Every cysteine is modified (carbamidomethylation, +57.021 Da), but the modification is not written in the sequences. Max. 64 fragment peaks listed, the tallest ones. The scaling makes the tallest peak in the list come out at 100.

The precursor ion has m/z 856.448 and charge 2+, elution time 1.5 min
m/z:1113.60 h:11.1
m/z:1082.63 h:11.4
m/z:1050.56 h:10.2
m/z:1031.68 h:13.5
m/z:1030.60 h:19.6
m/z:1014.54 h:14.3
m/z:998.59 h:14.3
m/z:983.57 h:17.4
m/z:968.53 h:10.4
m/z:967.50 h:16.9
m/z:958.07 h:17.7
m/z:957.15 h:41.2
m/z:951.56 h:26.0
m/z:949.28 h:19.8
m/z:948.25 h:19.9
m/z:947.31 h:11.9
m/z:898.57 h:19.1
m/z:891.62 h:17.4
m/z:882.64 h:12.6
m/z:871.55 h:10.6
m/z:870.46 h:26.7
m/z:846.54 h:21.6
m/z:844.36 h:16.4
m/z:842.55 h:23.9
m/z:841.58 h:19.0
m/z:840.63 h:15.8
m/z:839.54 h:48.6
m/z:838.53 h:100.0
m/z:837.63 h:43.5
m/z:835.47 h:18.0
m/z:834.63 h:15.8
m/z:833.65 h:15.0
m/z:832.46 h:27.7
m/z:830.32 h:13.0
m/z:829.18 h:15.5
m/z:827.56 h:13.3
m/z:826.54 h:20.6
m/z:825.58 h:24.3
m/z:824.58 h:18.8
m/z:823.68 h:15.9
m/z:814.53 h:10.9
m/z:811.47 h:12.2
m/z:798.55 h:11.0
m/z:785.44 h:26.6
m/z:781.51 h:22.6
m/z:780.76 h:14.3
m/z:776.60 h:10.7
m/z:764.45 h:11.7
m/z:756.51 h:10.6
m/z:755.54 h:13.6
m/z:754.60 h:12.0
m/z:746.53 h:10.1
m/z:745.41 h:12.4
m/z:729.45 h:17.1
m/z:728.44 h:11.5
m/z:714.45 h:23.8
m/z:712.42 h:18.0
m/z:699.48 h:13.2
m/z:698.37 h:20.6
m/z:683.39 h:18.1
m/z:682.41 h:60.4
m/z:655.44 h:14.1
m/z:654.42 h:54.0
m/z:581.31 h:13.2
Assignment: none found

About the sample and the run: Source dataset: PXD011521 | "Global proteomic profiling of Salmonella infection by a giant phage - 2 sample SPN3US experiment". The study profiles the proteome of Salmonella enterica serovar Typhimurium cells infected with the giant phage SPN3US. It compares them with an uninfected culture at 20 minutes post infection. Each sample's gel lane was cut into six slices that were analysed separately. Enzyme used for proteolysis: trypsin. MS instrument: LTQ Orbitrap Velos. Low-resolution MS/MS; allow 0.5 m/z on fragment masses.